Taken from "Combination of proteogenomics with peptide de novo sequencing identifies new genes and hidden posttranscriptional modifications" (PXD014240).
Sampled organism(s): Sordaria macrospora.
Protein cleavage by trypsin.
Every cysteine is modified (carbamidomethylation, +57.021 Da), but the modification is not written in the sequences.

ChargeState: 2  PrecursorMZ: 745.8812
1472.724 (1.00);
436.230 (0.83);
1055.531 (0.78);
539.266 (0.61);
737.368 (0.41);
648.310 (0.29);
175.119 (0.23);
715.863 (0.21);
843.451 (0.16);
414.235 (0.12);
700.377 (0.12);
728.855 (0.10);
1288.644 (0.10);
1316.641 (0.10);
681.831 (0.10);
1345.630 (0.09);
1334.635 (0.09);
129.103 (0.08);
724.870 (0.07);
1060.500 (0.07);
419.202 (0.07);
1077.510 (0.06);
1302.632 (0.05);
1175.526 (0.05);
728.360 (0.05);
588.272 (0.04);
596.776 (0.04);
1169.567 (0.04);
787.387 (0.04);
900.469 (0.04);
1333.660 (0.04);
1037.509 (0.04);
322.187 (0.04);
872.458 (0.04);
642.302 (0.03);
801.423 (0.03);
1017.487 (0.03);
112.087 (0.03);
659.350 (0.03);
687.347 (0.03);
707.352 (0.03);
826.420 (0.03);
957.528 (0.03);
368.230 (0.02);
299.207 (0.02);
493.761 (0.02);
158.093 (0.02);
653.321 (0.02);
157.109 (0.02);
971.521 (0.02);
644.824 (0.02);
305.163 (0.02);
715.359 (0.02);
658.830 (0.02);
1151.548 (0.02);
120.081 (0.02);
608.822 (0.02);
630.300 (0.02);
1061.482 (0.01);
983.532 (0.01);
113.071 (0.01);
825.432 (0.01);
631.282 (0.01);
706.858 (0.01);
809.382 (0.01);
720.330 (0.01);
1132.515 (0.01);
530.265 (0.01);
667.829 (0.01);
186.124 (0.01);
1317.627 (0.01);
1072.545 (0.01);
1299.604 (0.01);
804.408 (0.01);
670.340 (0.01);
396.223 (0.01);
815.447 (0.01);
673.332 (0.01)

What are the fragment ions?
  175.12 y1 +R
  322.19 y2 +F
  436.23 y3 +N
  648.31 y5 +PD
  804.41 y6 +R
  539.27 y8++ +CL
  596.78 y9++ +D
  653.32 y10++ +L
  681.83 y11++ +G
  186.12 b2 +KG
  299.21 b3 +L
  414.24 b4 +D
  687.35 b6 +CL
  843.45 b7 +R
  1055.53 b9 +PD
  1169.57 b10 +N
  1316.64 b11 +F
  658.83 b11++
  157.11 y1-H2O
  158.09 y1-NH3
  305.16 y2-NH3
  419.20 y3-NH3
  630.30 y5-H2O
  631.28 y5-NH3
  787.39 y6-NH3
  900.47 y7-NH3
  1060.50 y8-NH3
  530.27 y8-H2O++
  1175.53 y9-NH3
  1345.63 y11-NH3
  396.22 b4-H2O
  825.43 b7-H2O
  826.42 b7-NH3
  1037.51 b9-H2O
  1299.60 b11-NH3
  659.35 a6
  1288.64 a11
  737.37 precursor-NH3++
  112.09 R-NH3 immonium
  120.08 F immonium

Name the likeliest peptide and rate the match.
KGLDCLRPDNFR
Match probability: 0.99

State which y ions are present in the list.
y1, y2, y3, y5, y6, y8, y9, y10 and y11.

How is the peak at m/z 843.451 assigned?
At m/z 843.451 the ion is b7, which denotes the first 7 residues (KGLDCLR), charge 1+.

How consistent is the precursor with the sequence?
The error is +1.3 ppm, given a calculated m/z of 745.8803.